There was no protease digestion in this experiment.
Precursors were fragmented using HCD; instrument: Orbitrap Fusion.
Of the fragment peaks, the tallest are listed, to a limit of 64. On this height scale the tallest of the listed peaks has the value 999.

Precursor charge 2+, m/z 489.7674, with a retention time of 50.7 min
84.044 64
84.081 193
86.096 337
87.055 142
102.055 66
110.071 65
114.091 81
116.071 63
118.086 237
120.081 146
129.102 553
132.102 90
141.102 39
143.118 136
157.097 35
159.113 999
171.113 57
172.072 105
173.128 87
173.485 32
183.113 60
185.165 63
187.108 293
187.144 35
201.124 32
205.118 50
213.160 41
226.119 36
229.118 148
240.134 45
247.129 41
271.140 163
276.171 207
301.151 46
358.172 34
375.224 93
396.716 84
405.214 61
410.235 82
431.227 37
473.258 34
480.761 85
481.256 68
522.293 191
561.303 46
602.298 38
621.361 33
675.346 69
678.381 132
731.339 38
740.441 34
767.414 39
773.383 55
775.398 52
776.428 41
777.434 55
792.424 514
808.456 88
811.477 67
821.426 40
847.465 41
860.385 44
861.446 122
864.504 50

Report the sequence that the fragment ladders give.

The precursor m/z of 489.7674 at charge 2+ translates to a neutral mass of 977.520 Da.

y series, reading in from the C-terminus, initial value water plus a proton (19.018):
y1 118.086: +99.068 = V
y2 247.129: +129.043 = E
y3 375.224: +128.095 = K
y4 522.293: +147.069 = F
y5 621.361: +99.068 = V
y6 678.381: +57.020 = G
y7 792.424: +114.043 = N
The gap from the last y ion to the whole peptide (MH+) is 186.10, which corresponds to a gap, perhaps S + V

b series, read from the N-terminus, beginning at a proton (1.007):
b2 187.108: +186.101 = a gap, perhaps S + V
b3 301.151: +114.043 = N
b4 358.172: +57.021 = G
b? 861.446: +503.274 = a stretch of undetermined residues
Interval from the last b ion to the full peptide (MH+ less H2O): 99.07 = V

Sequence with mass gaps: (186.101 Da)NGVFKEV.

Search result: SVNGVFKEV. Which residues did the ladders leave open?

- SV: calculated 186.100, observed 186.101
Its calculated mass is 977.518 Da, and the precursor gives 977.520.

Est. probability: 99%
Interpreted peaks: 84.044 imm. E-H2O; 84.081 imm. K-NH3; 87.055 imm. N; 102.055 imm. E; 118.086 y1; 120.081 imm. F; 129.102 internal GV-CO; 157.097 internal GV; 159.113 a2; 172.072 internal NG; 187.108 b2; 229.118 y2-H2O; 247.129 y2; 271.140 internal VNG; 276.171 internal FK; 301.151 b3; 358.172 b4; 375.224 y3; 396.716 y7 2+; 405.214 internal FKE; 431.227 b8 2+; 480.761 parent-H2O 2+; 481.256 parent-NH3 2+; 522.293 y4; 621.361 y5; 678.381 y6; 775.398 y7-NH3; 792.424 y7; 861.446 b8